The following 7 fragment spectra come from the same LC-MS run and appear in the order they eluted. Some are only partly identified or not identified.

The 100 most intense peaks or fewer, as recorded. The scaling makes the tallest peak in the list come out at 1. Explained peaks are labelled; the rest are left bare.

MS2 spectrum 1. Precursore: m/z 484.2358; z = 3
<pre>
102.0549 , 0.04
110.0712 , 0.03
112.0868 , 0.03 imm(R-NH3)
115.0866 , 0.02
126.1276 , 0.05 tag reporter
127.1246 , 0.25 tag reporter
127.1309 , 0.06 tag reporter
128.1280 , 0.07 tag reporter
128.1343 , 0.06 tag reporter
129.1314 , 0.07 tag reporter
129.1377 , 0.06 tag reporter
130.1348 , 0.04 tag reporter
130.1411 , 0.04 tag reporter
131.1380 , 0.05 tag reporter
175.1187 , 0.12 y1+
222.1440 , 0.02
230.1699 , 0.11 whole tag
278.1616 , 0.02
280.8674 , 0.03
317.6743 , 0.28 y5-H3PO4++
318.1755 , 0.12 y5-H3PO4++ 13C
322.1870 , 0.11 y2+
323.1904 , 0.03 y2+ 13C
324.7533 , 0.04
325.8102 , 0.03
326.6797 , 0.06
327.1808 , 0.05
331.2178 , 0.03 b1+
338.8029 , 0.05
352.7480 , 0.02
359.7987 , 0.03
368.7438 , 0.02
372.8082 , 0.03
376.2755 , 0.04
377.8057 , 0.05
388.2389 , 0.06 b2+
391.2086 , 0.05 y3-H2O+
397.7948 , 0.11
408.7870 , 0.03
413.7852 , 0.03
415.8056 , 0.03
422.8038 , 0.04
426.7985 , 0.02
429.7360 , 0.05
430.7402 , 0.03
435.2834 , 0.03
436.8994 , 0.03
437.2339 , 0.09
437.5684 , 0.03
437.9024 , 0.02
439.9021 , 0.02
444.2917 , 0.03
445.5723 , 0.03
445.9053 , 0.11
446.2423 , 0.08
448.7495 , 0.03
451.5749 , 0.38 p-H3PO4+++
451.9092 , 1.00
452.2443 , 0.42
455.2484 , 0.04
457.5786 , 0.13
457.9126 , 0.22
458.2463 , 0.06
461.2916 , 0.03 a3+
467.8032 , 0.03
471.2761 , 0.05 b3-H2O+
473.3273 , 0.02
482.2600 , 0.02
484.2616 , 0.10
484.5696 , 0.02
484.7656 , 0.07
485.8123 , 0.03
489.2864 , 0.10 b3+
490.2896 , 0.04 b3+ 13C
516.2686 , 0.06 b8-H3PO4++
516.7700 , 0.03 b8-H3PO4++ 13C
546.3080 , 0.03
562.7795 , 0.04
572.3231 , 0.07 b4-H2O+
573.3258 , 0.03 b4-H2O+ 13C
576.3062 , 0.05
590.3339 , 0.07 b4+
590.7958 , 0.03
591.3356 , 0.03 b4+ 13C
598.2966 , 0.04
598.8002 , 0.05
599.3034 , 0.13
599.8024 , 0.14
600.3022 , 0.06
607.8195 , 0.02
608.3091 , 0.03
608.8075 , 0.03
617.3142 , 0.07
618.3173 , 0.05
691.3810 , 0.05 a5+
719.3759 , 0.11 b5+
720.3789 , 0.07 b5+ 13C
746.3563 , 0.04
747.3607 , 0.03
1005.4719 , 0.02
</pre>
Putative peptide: (tmt)-TGTTQ(deam)S(ph)RSFR, highly likely
Calculated mass: 1449.6816 Da | Error: +2.7 ppm | Explained intensity: 39% | Bonds covered: 7 of 9 | Stretches of unproven order: S6-S8

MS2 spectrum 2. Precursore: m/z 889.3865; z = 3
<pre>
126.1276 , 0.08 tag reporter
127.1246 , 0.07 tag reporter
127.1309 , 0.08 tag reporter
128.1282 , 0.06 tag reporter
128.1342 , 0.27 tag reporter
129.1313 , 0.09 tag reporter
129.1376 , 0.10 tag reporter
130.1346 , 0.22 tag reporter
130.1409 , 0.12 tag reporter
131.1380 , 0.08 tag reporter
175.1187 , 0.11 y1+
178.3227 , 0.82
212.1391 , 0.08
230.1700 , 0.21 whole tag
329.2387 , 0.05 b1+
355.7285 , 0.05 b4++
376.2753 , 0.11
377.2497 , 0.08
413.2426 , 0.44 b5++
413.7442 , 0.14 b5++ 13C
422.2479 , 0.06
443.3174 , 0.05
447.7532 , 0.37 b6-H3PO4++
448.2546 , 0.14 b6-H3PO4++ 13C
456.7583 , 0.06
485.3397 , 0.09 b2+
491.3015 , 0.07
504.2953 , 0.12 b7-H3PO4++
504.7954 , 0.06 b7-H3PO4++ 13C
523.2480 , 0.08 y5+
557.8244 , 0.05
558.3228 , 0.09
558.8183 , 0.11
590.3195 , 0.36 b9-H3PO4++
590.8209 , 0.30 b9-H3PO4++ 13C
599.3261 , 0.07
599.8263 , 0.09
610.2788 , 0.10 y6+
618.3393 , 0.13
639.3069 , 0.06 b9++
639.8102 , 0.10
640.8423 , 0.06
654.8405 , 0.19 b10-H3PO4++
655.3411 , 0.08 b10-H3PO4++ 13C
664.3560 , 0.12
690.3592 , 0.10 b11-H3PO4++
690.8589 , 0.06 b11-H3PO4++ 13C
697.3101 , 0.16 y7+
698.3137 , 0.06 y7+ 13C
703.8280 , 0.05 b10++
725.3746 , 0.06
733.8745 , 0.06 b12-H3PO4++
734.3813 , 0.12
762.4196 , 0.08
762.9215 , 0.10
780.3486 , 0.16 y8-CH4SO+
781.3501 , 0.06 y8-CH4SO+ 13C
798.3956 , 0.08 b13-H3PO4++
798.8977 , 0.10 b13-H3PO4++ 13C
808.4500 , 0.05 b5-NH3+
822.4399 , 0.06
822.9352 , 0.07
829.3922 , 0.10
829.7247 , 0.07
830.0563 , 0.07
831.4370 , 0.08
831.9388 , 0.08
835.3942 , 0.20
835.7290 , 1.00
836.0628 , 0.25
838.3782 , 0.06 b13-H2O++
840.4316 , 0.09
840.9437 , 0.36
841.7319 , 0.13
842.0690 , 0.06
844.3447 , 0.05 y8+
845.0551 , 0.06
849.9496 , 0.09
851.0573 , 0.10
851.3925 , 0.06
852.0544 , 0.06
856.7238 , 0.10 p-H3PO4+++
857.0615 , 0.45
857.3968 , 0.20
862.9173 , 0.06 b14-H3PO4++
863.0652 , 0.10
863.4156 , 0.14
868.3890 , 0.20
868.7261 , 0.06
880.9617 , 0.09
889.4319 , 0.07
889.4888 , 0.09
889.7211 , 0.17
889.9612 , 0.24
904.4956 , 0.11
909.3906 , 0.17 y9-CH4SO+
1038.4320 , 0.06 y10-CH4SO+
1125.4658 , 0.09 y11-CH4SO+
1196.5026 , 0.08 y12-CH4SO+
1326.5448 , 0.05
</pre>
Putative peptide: (tmt)-VRPQDS(ph)IGDEASEEM(ox)SSSSSSR, almost certain
Calculated mass: 2665.1377 Da | Error: -0.0 ppm | Explained intensity: 43% | Bonds covered: 11 of 21 | Stretches of unproven order: P3-Q4, S6-D9, A11-E14

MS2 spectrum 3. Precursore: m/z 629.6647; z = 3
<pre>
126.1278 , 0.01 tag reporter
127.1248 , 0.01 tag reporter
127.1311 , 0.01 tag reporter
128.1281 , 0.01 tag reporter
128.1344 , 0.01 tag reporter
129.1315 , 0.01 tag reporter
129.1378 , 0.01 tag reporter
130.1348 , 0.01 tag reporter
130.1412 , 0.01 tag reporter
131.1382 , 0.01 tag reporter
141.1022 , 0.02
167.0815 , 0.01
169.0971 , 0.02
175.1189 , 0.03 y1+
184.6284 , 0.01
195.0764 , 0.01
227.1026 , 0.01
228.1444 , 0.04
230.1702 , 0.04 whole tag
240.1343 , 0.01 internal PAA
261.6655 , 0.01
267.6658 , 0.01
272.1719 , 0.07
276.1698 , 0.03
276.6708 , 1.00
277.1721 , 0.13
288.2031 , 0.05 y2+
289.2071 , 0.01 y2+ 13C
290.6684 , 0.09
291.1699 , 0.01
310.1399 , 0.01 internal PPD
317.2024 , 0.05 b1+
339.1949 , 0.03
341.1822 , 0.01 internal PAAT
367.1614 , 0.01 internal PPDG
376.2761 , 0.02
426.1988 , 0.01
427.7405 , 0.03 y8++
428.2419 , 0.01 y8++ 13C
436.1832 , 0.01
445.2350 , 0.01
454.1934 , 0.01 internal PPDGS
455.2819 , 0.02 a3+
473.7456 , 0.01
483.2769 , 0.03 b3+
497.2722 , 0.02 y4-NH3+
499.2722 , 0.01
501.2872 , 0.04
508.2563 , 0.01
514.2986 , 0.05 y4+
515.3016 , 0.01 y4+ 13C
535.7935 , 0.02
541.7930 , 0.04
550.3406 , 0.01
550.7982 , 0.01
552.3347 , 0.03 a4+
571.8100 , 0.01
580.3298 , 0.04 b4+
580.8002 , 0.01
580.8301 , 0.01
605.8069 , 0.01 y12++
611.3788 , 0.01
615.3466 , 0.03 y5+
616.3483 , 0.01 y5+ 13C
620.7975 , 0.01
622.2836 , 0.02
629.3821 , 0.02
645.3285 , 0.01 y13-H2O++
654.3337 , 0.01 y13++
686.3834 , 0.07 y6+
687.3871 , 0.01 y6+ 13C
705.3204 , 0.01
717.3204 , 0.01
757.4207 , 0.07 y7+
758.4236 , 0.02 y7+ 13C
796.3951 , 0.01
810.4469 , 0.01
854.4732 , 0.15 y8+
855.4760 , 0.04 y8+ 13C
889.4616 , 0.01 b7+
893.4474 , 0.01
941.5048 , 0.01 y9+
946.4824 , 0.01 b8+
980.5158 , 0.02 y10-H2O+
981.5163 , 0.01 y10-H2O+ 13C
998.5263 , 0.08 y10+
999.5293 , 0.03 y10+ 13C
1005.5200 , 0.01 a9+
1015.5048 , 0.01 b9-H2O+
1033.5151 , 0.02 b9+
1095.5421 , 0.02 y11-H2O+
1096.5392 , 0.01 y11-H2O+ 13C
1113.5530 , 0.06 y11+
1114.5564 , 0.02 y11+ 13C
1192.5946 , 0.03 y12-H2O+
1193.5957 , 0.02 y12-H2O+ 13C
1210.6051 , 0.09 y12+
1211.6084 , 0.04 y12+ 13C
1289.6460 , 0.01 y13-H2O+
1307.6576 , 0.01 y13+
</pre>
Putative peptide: (tmt)-SPS(-h2o)PPPDGSPAATPEIR, about even

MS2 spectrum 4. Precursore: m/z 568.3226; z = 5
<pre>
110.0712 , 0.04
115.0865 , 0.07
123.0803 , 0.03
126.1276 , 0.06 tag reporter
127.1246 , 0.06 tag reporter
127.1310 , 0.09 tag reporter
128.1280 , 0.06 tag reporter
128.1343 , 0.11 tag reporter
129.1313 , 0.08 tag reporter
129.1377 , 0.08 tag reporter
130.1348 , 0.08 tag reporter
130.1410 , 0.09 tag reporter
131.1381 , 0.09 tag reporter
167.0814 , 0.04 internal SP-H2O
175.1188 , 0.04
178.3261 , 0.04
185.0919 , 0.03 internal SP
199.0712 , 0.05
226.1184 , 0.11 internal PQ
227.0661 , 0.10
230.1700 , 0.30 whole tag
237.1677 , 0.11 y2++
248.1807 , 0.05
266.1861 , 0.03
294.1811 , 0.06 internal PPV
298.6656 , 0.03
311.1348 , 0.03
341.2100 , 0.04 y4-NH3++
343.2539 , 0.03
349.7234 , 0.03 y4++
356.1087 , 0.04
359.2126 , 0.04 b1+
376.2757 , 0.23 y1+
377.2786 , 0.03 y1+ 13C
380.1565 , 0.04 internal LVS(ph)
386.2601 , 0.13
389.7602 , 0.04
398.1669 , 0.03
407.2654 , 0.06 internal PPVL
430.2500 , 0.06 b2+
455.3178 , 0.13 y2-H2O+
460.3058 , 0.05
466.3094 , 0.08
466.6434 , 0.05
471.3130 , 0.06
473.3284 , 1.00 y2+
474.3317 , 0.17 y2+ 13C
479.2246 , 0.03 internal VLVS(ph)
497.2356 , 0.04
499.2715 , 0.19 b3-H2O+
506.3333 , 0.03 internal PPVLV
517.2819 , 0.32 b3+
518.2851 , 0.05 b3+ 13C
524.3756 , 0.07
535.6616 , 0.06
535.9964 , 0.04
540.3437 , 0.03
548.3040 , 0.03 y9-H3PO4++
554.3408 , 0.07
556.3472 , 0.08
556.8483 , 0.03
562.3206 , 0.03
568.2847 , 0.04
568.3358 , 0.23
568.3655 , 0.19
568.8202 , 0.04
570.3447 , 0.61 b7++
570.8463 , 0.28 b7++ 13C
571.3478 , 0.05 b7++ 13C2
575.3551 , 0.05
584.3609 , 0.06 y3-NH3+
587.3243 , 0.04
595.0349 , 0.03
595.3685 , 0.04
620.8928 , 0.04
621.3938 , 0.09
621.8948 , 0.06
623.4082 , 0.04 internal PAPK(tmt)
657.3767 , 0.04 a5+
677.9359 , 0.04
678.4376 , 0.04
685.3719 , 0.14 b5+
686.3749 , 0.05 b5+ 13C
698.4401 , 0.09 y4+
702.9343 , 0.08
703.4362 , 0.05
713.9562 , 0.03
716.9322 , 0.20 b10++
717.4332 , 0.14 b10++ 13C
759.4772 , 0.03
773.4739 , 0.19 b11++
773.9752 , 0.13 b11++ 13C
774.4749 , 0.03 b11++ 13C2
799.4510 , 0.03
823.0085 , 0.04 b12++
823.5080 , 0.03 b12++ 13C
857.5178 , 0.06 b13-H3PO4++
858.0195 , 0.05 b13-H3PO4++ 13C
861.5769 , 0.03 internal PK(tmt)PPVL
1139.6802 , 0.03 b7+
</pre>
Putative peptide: (tmt)-EASPAPK(tmt)PPVLVS(ph)PSGSPQPK(tmt), more likely than not; or (tmt)-EASPAPK(tmt)PPVLVSPSGS(ph)PQPK(tmt), less likely
The peaks do not settle the modification site.

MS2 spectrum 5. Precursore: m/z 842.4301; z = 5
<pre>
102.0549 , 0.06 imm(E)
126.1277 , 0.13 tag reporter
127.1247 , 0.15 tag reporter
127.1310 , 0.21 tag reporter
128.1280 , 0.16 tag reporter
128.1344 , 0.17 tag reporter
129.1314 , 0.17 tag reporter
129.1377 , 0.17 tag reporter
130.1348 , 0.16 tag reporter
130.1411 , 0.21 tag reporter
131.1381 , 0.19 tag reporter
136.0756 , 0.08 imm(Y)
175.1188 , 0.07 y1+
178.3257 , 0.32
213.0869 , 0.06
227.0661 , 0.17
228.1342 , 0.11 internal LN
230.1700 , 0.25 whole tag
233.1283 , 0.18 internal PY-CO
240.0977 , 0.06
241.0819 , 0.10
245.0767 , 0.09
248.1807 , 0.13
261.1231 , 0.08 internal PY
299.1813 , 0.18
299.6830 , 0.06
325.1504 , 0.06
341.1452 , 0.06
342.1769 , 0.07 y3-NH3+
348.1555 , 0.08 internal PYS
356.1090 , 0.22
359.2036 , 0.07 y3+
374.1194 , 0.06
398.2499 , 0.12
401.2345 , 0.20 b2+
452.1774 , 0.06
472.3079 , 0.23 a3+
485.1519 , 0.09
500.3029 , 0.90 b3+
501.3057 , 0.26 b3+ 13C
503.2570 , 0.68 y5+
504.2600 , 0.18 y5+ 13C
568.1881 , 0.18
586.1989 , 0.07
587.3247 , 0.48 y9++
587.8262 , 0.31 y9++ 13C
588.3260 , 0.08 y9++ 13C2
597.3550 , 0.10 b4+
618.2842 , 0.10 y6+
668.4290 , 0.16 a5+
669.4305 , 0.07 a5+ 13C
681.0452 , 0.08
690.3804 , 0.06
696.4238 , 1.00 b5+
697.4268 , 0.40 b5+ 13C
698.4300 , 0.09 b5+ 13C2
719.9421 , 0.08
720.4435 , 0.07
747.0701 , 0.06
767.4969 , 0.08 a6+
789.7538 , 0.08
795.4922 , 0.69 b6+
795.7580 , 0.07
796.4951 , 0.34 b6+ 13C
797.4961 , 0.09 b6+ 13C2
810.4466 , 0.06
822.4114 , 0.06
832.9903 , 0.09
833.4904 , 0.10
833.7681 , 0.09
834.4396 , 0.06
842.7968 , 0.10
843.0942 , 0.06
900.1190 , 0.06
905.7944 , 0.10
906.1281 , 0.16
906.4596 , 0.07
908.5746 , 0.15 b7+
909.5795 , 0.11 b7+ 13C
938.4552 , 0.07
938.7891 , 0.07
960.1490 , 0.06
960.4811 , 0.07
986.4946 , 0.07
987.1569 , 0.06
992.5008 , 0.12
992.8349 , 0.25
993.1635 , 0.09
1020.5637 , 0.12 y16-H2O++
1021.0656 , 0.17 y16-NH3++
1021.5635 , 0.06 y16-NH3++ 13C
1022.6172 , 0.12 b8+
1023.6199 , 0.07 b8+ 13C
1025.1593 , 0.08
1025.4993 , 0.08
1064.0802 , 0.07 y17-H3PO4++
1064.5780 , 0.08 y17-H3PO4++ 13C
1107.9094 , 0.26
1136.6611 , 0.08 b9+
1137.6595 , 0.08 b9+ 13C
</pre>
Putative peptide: (tmt)-GNVPVVLNNPYSENEQS(ph)PASGK(tmt)QSPTK(tmt)N(deam)GSPSR, highly likely
Calculated mass: 4207.1155 Da | Error: -0.3 ppm | Explained intensity: 68% | Bonds covered: 13 of 32 | Stretches of unproven order: G1-N2, P10-S24, P25-K27, G29-S30, P31-S32

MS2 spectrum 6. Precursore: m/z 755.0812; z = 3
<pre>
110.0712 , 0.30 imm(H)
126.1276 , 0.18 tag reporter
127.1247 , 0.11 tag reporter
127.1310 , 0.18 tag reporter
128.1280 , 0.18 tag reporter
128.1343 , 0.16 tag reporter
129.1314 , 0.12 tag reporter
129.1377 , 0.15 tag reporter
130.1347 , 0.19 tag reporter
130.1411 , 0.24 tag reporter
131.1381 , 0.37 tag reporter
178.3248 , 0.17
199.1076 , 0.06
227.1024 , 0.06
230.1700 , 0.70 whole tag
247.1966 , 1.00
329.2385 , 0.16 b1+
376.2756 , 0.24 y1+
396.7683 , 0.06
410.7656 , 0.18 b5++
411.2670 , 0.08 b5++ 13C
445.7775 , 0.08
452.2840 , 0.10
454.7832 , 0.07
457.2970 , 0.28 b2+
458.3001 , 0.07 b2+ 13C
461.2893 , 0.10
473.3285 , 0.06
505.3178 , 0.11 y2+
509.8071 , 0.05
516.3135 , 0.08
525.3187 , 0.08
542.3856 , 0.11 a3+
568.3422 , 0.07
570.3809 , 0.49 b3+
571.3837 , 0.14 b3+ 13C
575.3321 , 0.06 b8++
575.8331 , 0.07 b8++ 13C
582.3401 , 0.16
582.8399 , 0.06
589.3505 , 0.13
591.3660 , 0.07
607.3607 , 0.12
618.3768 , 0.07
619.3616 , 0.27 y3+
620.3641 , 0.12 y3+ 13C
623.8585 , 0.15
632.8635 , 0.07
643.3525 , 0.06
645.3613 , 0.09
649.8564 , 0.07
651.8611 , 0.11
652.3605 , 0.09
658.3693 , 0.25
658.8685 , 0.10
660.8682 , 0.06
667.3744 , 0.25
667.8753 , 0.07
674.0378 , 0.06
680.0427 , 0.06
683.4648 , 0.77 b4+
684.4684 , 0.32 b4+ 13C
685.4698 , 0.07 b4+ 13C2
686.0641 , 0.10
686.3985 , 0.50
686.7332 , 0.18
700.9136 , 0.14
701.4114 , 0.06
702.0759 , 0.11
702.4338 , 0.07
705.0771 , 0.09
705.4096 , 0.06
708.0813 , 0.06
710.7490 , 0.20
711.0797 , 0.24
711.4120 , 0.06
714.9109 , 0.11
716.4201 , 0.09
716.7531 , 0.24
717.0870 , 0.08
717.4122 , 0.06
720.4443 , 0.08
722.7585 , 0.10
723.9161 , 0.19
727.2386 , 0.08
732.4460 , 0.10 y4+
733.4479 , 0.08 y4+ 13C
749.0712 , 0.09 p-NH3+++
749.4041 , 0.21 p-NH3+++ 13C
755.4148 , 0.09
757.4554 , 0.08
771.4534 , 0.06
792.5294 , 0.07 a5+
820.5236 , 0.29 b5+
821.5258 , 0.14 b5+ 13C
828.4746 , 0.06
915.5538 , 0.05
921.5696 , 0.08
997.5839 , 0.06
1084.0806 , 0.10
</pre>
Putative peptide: (tmt)-VQLLHSQNT(ph)SLINQ(deam)K(tmt) isolated at M+1, more likely than not

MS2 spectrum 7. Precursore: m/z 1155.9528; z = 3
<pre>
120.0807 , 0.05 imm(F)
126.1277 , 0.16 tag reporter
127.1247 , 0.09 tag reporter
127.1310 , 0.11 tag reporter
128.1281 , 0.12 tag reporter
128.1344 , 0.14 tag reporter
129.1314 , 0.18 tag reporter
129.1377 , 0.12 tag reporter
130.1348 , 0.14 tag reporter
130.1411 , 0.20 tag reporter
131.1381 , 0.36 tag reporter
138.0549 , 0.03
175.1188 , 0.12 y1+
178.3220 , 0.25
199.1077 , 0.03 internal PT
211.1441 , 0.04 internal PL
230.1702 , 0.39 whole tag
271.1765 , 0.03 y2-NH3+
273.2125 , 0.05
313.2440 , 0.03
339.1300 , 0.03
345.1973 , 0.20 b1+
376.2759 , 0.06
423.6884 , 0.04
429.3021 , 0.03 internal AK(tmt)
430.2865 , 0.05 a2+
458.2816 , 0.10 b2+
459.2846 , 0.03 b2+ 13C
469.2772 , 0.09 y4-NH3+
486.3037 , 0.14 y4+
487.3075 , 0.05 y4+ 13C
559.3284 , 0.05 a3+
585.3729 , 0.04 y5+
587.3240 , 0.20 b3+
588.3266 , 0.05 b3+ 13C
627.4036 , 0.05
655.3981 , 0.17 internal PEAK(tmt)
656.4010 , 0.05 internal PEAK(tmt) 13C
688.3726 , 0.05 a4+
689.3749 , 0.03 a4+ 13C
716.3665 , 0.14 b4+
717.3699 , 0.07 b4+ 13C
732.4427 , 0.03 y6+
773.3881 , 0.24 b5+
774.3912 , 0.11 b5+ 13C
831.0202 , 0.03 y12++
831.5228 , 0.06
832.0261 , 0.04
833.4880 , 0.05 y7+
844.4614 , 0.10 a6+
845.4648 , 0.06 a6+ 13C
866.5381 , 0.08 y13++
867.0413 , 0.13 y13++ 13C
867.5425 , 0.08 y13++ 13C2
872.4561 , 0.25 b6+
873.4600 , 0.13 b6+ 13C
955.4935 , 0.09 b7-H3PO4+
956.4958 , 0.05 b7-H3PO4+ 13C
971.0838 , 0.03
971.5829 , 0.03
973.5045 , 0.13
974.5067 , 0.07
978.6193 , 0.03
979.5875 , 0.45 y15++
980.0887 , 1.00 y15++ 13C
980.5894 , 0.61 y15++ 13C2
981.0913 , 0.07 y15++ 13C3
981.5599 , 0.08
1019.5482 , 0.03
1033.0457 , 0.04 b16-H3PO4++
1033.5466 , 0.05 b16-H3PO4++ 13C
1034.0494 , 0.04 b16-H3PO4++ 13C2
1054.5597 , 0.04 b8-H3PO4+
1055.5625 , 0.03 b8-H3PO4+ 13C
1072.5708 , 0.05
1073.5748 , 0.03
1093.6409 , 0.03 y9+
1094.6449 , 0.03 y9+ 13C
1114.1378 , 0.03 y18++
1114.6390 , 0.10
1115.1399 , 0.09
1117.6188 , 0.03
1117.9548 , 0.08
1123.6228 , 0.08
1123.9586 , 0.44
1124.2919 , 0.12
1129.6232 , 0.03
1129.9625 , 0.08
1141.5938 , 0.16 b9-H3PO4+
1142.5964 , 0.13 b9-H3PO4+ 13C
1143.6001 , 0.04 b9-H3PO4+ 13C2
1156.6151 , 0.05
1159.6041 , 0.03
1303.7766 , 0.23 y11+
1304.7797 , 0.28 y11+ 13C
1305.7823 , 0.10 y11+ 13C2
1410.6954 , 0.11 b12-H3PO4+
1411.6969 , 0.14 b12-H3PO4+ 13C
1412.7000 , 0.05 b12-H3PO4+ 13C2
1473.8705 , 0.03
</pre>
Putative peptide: (tmt)-N(deam)LEEGVT(ph)VSPGDPEAK(tmt)PLIFTFVPTLR, highly likely
Calculated mass: 3464.8250 Da | Error: +3.3 ppm | Explained intensity: 80% | Bonds covered: 17 of 26 | Stretches of unproven order: T7-S9, P10-D12, P13-E14, P17-L18, I19-F20, P24-L26

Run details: The sample originates from Mus musculus. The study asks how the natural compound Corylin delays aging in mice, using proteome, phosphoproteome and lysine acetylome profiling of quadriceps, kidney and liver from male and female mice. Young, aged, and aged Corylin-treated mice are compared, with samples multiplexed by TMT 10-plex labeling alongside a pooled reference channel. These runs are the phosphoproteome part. Tissue proteins extracted, trypsin digested, TMT 10-plex labeled and pooled; acetyl-lysine immunoaffinity enrichment, then TiO2 phosphopeptide enrichment of flow-through; 2D nanoLC-MS/MS on Dionex UltiMate 3000 with Orbitrap Fusion Lumos, MS2 quantification. Sample conditions: strain: C57BL/6J; material: quadriceps muscle; extract: TiO2 phosphopeptide enrichment (acetyl-lysine flow-through); sex: male; mixed groups: young, aged, aged + Corylin, pooled reference. Protease for the digest: trypsin. Analysis was carried out on Orbitrap Fusion Lumos.